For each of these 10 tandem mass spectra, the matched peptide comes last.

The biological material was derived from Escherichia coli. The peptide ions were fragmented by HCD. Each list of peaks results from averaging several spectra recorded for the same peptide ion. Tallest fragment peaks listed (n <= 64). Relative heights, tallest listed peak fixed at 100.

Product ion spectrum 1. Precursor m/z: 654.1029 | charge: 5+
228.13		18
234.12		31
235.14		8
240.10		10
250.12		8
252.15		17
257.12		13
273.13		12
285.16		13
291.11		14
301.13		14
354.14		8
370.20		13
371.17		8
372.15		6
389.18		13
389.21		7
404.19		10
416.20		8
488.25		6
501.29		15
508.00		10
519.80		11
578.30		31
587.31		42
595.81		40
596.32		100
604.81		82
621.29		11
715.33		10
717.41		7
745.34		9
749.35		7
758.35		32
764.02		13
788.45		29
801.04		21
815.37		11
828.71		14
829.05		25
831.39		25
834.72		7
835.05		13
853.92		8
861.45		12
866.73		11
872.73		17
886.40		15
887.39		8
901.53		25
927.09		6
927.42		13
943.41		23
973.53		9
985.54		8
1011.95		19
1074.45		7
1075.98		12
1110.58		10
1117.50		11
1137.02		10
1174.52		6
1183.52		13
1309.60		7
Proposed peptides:
- LHHIMLDIHHAC(+57.02)VEHGGEGEQTNYVQGAN, fairly confident
Modifications: carbamidomethylation on C12
Formula: C138H208N44O45S2
Monoisotopic mass: 3265.4782 Da
Bonds covered: 11 of 28
Protein match: NADP-specific glutamate dehydrogenase (gdhA, P00370)
Species: Escherichia coli
Annotation: [(370.20, "b3-H2O"), (371.17, "y4-H2O"), (372.15, "y4-NH3"), (389.18, "y4"), (488.25, "y5"), (501.29, "b4"), (715.33, "b19³⁺"), (758.35, "b20³⁺"), (801.04, "b21³⁺"), (834.72, "b22³⁺"), (835.05, "b22³⁺ isotope"), (853.92, "b14²⁺"), (872.73, "b23³⁺"), (927.09, "b24³⁺"), (927.42, "b24³⁺ isotope"), (973.53, "b8"), (1110.58, "b9"), (1137.02, "b20²⁺")]

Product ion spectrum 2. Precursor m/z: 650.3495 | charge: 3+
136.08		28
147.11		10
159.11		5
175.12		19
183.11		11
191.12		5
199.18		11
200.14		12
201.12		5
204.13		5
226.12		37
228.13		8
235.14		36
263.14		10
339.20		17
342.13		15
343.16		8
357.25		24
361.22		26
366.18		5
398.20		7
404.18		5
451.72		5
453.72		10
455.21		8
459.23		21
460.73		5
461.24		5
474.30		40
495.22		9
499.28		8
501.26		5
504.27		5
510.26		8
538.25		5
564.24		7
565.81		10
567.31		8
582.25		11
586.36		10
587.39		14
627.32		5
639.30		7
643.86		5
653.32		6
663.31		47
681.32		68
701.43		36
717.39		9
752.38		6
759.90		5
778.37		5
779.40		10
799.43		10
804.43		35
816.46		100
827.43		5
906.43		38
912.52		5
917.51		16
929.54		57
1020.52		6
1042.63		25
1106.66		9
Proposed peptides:
- LDHESVPQ(+0.98)LIDNLLSVR, confident
Modifications: deamidation on Q8
Formula: C85H141N23O29
Monoisotopic mass: 1948.0266 Da
Bonds covered: 13 of 16
Protein match: Fatty acid metabolism regulator protein (fadR, P0A8V6)
Species: Escherichia coli
Annotation: [(175.12, "y1"), (200.14, "int NL-CO"), (201.12, "a2"), (228.13, "int NL"), (343.16, "int IDN"), (361.22, "y3"), (366.18, "b3"), (474.30, "y4"), (495.22, "b4"), (564.24, "b5-H2O"), (582.25, "b5"), (587.39, "y5"), (653.32, "a6"), (663.31, "b6-H2O"), (681.32, "b6"), (701.43, "y6"), (778.37, "b7"), (799.43, "y7-NH3"), (816.46, "y7"), (912.52, "y8-NH3"), (929.54, "y8"), (1042.63, "y9")]

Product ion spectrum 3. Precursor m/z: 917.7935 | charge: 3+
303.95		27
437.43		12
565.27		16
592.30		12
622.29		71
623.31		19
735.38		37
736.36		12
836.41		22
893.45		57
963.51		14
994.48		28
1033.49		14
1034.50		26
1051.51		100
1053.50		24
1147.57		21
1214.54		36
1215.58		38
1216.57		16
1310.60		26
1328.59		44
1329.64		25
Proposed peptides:
- LIKEYGNESIYLNYGTGTLGGTMTR, fairly confident
Modifications: none
Formula: C121H191N31O40S
Monoisotopic mass: 2750.3585 Da
Bonds covered: 11 of 24
Protein match: Dimethyl sulfoxide reductase DmsA (dmsA, P18775)
Species: Escherichia coli
Annotation: [(565.27, "y5"), (622.29, "y6"), (735.38, "y7"), (836.41, "y8"), (893.45, "y9"), (994.48, "y10"), (1033.49, "y11-H2O"), (1034.50, "b9"), (1051.51, "y11"), (1147.57, "b10"), (1214.54, "y12"), (1310.60, "y13-H2O"), (1328.59, "y13")]

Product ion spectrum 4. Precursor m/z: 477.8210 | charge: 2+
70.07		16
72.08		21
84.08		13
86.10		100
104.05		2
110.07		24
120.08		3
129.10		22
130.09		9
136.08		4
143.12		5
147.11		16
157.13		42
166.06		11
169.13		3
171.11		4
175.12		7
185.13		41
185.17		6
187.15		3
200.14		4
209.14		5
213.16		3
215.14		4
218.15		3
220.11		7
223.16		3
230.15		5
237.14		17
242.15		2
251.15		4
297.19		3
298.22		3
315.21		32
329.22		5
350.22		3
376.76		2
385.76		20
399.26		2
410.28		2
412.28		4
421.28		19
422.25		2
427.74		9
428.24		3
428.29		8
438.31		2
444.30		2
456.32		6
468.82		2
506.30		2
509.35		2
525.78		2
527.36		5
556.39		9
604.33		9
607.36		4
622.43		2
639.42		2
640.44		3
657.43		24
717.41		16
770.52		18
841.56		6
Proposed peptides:
- LALTKLPAK, confident
Modifications: none
Formula: C45H83N11O11
Monoisotopic mass: 953.6274 Da
Bonds covered: 8 of 8
Annotation: [(70.07, "imm. P"), (84.08, "imm. K-NH3"), (86.10, "imm. L/I"), (129.10, "y1-H2O"), (130.09, "y1-NH3"), (147.11, "y1"), (157.13, "a2"), (185.13, "b2"), (187.15, "int LT-CO"), (200.14, "y2-H2O"), (215.14, "int LT"), (218.15, "y2"), (230.15, "int TK"), (297.19, "y3-H2O"), (298.22, "b3"), (315.21, "y3"), (329.22, "y6²⁺"), (376.76, "y7-H2O²⁺"), (385.76, "y7²⁺"), (399.26, "b4"), (410.28, "y4-H2O"), (412.28, "y8-H2O²⁺"), (421.28, "y8²⁺"), (428.29, "y4"), (456.32, "int LTKL"), (468.82, "p-H2O²⁺"), (509.35, "b5-H2O"), (527.36, "b5"), (556.39, "y5"), (622.43, "b6-H2O"), (639.42, "y6-H2O"), (640.44, "b6"), (657.43, "y6"), (770.52, "y7"), (841.56, "y8")]

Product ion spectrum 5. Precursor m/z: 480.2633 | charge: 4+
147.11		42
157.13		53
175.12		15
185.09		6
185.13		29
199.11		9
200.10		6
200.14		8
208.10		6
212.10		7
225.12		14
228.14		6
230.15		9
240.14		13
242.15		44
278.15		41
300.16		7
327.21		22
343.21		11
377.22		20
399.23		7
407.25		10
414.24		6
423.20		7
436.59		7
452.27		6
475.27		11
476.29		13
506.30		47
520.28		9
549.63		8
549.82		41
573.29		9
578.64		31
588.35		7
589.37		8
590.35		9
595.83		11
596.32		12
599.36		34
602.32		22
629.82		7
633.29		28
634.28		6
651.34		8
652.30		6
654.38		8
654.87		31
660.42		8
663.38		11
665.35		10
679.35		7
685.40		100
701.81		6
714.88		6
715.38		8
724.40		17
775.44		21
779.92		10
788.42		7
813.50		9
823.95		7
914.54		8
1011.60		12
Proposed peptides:
- LASAQKETGEKDALVVMK, confident
Modifications: none
Formula: C82H144N22O28S
Monoisotopic mass: 1917.0241 Da
Bonds covered: 15 of 17
Protein match: Acetyl-coenzyme A carboxylase carboxyl transferase subunit beta (accD, P0A9Q5)
Species: Escherichia coli
Annotation: [(147.11, "y1"), (157.13, "a2"), (185.13, "b2"), (200.10, "int AQ"), (278.15, "y2"), (300.16, "int DAL"), (377.22, "y3"), (399.23, "int DALV"), (452.27, "y8²⁺"), (476.29, "y4"), (549.63, "y15³⁺"), (578.64, "y16³⁺"), (589.37, "y5"), (595.83, "y11²⁺"), (596.32, "y11²⁺ isotope"), (599.36, "b6"), (602.32, "y17³⁺"), (629.82, "b12²⁺"), (651.34, "y12-H2O²⁺"), (660.42, "y6"), (724.40, "y13²⁺"), (775.44, "y7"), (779.92, "y14-NH3²⁺"), (788.42, "y14²⁺"), (823.95, "y15²⁺")]

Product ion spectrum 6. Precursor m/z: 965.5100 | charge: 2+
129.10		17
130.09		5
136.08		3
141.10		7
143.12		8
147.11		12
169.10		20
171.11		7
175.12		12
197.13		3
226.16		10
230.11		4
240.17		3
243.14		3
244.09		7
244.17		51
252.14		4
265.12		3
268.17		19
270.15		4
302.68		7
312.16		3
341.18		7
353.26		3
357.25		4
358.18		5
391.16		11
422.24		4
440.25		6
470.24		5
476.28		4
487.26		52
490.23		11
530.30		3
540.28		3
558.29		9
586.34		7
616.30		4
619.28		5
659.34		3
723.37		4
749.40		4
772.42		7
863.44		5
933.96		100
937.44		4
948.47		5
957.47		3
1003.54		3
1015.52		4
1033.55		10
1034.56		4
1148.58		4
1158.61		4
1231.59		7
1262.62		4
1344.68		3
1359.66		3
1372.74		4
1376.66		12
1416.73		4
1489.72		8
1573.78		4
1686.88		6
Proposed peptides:
- KGGDTVTLNETDLTQIPK, confident
Modifications: none
Formula: C82H140N22O31
Monoisotopic mass: 1929.0055 Da
Bonds covered: 11 of 17
Protein match: Acid stress chaperone HdeB (hdeB, P0AET2)
Species: Escherichia coli
Annotation: [(129.10, "y1-H2O"), (130.09, "y1-NH3"), (147.11, "y1"), (169.10, "b2-NH3"), (226.16, "y2-H2O"), (244.17, "y2"), (357.25, "y3"), (358.18, "b4"), (440.25, "int TQIP"), (530.30, "a6"), (540.28, "b6-H2O"), (558.29, "b6"), (616.30, "b12²⁺"), (659.34, "b7"), (723.37, "b14²⁺"), (772.42, "b8"), (1015.52, "b10"), (1158.61, "y10"), (1231.59, "b12"), (1344.68, "b13"), (1372.74, "y12"), (1573.78, "b15"), (1686.88, "b16")]

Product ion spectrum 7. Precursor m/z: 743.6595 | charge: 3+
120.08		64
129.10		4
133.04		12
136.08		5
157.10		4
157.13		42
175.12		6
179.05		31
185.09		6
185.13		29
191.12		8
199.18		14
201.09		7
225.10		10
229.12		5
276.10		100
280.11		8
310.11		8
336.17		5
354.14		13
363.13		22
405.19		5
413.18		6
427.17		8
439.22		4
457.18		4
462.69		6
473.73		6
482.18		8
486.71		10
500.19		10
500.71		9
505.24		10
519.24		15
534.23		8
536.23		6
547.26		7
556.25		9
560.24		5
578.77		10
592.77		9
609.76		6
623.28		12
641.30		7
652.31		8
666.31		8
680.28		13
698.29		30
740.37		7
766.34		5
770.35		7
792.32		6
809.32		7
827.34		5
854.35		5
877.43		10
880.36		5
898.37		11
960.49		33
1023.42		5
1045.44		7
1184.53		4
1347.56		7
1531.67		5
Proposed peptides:
- LAFGDHVHC(+57.02)FFAEPTHSPC(+57.02), confident
Modifications: carbamidomethylation on C9 and carbamidomethylation on C19
Formula: C100H137N27O28S2
Monoisotopic mass: 2227.9568 Da
Bonds covered: 13 of 18
Protein match: D-serine dehydratase (dsdA, P00926)
Species: Escherichia coli
Annotation: [(120.08, "imm. F"), (133.04, "imm. C(cam)"), (157.10, "int SP-CO"), (157.13, "a2"), (179.05, "y1"), (185.09, "int SP"), (185.13, "b2"), (201.09, "int AE"), (225.10, "int HS"), (276.10, "y2"), (310.11, "int GDH"), (336.17, "int PTH"), (363.13, "y3"), (439.22, "b8²⁺"), (457.18, "int FGDH"), (482.18, "y4-H2O"), (500.19, "y4"), (519.24, "b9²⁺"), (534.23, "int HVHC(+57.02)"), (592.77, "b10²⁺"), (641.30, "b6"), (666.31, "b11²⁺"), (680.28, "y6-H2O"), (698.29, "y6"), (740.37, "b7"), (766.34, "b13²⁺"), (809.32, "y7-H2O"), (827.34, "y7"), (854.35, "y14-H2O²⁺"), (877.43, "b8"), (880.36, "y8-H2O"), (898.37, "y8"), (1045.44, "y9"), (1184.53, "b10"), (1531.67, "b13")]

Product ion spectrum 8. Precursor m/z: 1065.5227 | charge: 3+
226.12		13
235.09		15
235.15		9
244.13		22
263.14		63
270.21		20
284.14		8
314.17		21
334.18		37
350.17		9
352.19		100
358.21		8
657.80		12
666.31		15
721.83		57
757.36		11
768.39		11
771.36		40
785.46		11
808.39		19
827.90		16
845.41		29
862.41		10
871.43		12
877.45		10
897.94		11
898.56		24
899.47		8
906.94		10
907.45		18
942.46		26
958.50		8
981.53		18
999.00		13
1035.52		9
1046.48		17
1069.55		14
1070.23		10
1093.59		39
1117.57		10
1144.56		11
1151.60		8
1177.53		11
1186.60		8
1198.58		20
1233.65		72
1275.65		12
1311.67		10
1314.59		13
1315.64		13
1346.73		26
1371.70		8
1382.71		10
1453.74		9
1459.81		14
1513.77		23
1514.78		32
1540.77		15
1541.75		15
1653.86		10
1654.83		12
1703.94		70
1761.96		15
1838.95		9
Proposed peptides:
- LAEYKYYDMHQVISAALYQVKNIMSTD, confident
Modifications: none
Formula: C144H220N34O44S2
Monoisotopic mass: 3193.5464 Da
Bonds covered: 17 of 26
Protein match: UDP-galactopyranose mutase (glf, P37747)
Species: Escherichia coli
Annotation: [(235.09, "y2"), (314.17, "b3"), (657.80, "b10²⁺"), (721.83, "b11²⁺"), (768.39, "b6"), (771.36, "b12²⁺"), (808.39, "y7"), (827.90, "b13²⁺"), (862.41, "b14-H2O²⁺"), (871.43, "b14²⁺"), (897.94, "b15-H2O²⁺"), (906.94, "b15²⁺"), (907.45, "y8"), (942.46, "b16²⁺"), (999.00, "b17²⁺"), (1035.52, "y9"), (1046.48, "b8"), (1144.56, "b19²⁺"), (1177.53, "b9"), (1198.58, "y10"), (1311.67, "y11"), (1314.59, "b10"), (1371.70, "b23²⁺"), (1382.71, "y12"), (1453.74, "y13"), (1540.77, "y14"), (1541.75, "y14 isotope"), (1653.86, "y15")]

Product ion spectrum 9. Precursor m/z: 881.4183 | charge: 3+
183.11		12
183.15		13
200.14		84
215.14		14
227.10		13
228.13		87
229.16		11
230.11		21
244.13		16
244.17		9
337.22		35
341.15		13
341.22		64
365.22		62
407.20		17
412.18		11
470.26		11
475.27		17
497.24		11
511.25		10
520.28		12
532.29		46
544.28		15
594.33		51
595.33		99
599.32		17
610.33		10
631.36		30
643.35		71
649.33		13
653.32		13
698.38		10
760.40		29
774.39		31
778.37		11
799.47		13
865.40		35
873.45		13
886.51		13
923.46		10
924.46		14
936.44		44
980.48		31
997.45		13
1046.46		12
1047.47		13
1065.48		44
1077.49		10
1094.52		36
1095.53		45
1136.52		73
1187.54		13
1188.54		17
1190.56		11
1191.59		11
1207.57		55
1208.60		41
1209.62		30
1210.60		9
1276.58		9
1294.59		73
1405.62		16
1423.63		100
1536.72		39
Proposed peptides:
- LANEWHQNLIESAAEASEELMEK, confident
Modifications: none
Formula: C113H176N30O41S
Monoisotopic mass: 2641.2330 Da
Bonds covered: 11 of 22
Protein match: Elongation factor G (fusA, P0A6M8)
Species: Escherichia coli
Annotation: [(230.11, "int SAA"), (341.22, "int NLI"), (407.20, "y3"), (470.26, "int NLIE"), (520.28, "y4"), (649.33, "y5"), (778.37, "y6"), (865.40, "y7"), (936.44, "y8"), (1047.47, "y9-H2O"), (1065.48, "y9"), (1136.52, "y10"), (1276.58, "y12-H2O"), (1294.59, "y12"), (1405.62, "y13-H2O"), (1423.63, "y13"), (1536.72, "y14")]

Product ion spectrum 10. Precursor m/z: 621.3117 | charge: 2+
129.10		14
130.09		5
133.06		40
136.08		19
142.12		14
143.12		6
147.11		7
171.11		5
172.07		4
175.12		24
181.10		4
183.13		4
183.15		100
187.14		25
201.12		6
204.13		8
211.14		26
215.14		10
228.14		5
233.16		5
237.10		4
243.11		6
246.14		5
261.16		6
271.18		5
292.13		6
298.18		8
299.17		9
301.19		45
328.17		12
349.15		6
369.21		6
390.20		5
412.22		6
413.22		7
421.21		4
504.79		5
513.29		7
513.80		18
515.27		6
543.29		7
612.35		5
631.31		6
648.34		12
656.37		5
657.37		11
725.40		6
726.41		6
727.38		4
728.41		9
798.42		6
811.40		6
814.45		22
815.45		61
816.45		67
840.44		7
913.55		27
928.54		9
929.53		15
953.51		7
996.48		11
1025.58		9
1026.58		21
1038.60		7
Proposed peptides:
- KYENIYQGLN, fairly confident
Modifications: none
Formula: C56H84N14O18
Monoisotopic mass: 1240.6088 Da
Bonds covered: 5 of 9
Annotation: [(133.06, "y1"), (136.08, "imm. Y"), (228.14, "y2-H2O"), (246.14, "y2"), (421.21, "b3"), (631.31, "b5-NH3"), (648.34, "b5"), (811.40, "b6"), (996.48, "b8")]